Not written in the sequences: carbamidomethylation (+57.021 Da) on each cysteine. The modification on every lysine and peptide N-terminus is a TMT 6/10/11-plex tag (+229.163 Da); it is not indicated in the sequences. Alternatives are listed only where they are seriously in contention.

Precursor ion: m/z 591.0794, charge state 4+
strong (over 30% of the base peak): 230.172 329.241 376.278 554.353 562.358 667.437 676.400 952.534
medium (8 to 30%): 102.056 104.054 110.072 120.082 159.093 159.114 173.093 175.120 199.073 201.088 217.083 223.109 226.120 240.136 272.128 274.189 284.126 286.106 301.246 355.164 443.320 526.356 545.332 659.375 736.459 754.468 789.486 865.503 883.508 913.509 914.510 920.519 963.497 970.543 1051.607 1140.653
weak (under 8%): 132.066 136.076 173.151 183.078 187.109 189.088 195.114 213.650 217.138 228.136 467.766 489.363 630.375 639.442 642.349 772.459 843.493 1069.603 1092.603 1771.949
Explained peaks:
b3	554.35
y1	376.28
b1	329.24
y3	676.40
y2	562.36
b4	667.44
intact tag	230.17
b7-18	952.53
immonium W	159.09
b5	754.47
int. AE	201.09
b5-18	736.46
y4	789.49
y3-17	659.38
b7	970.54
immonium M	104.05
b8-18	1051.61
a3	526.36
int. SE-18	199.07
immonium E	102.06
a1	301.25
int. AEA	272.13
int. PQ	226.12
y2-17	545.33
b6-18	865.50
int. SE	217.08
int. AT	173.09
y5	920.52
b6	883.51
b9	1140.65
int. SV-28	159.11
y4-17	772.46
int. SE-28	189.09
int. AE-18	183.08
int. SV	187.11
b8	1069.60
a4	639.44
y7	1092.60
int. LN	228.14
First choice: VPQLSESVAEATMLNWK (99%)
Mods: only the fixed ones
Calculated mass: 2360.2816 Da
Intensity explained: 79%
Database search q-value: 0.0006
Protein match: Dihydrolipoyllysine-residue succinyltransferase component of 2-oxoglutarate dehydrogenase complex (sucB, P52993)
Protein positions: 8-24
Organism: Cupriavidus necator
Observed mass: 2360.288 Da

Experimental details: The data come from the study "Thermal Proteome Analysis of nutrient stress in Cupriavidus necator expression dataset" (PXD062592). The specimen is from Cupriavidus necator H16. The sample: strain: H16; material: cells. Proteins were proteolysed with trypsin. The spectra were recorded on Q Exactive. Peaks come from MaxQuant's processed lists, in which most multiply charged fragments are given as 1+.